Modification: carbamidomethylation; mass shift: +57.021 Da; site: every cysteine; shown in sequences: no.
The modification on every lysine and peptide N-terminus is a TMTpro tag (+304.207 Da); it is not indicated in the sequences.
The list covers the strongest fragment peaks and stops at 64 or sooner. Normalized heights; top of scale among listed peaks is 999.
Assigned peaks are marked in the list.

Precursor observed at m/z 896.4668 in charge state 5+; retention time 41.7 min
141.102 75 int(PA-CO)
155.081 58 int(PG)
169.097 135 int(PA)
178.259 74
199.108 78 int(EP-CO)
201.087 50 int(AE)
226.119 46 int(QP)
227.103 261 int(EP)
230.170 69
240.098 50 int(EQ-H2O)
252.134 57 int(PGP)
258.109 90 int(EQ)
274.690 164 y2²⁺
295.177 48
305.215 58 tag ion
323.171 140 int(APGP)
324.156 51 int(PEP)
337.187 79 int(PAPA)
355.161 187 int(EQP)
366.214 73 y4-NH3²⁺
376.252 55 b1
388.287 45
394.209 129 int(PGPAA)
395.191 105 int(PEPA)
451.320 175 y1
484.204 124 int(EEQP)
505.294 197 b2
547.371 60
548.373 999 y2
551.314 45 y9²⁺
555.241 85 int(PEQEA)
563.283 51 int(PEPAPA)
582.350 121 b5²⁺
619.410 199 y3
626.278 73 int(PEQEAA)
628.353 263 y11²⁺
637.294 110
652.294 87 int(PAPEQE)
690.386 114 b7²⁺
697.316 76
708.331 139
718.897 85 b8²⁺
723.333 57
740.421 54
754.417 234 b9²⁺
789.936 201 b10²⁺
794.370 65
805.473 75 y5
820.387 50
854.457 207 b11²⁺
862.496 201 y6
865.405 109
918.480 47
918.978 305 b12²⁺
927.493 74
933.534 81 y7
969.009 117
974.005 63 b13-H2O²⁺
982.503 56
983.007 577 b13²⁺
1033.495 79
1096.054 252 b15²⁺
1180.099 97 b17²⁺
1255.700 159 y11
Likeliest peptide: AEPEKSEGAAEEQPEPAPAPEQEAAAPGPAAGGEAPK
Match confidence: 99%
Other possibilities: none found
Mods: only the fixed ones; Error: +6.0 ppm; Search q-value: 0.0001; Organism: Mus musculus; Neutral mass: 4477.298 Da

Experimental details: Sample source (organism): Mus musculus. Sample conditions: material: heart. Proteins were digested with trypsin. Fragmentation by HCD; spectra measured on Orbitrap Fusion Lumos.